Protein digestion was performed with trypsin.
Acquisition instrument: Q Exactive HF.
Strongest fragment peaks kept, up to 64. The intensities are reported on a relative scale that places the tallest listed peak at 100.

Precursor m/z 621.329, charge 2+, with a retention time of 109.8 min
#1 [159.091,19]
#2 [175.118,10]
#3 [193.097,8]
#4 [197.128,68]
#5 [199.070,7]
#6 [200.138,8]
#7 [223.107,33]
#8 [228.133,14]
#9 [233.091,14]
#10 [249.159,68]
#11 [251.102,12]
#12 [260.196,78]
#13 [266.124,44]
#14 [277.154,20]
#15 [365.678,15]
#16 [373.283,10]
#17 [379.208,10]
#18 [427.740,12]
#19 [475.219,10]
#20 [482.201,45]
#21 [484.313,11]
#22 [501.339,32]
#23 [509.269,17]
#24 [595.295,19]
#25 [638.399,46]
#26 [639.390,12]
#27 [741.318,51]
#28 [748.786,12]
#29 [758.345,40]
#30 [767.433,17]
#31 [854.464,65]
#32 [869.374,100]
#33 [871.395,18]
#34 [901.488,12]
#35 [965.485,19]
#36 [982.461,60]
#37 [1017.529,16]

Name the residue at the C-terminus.
K (lysine).

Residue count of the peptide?
Residue count: 10.

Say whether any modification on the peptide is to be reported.
Yes, it has cyclisation to pyroglutamate on the N-terminus.

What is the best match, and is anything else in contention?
{"[-17.0265]-QIYSEHQILK": "confident"}

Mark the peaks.
b7 (869.37), y2 (260.20), a2 (197.13), int IY-CO (249.16), y7 (854.46), b8 (982.46), b6 (741.32), y5 (638.40), int SEHQ (482.20), int HQ (266.12), int YS-CO (223.11), y4 (501.34), int IY (277.15), y8²⁺ (509.27), y6 (767.43), y8 (1017.53), int YS-H2O (233.09), int YS (251.10), y7²⁺ (427.74), y4-NH3 (484.31), b4 (475.22), y3 (373.28), int HQI (379.21)

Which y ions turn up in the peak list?
y2, y3, y4, y5, y6, y7 and y8.

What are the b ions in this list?
b4, b6, b7 and b8.

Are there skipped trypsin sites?
No, none.

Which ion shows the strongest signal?
The annotation at m/z 869.374 is b7, which stands for the first 7 residues (QIYSEHQ), charge 1+.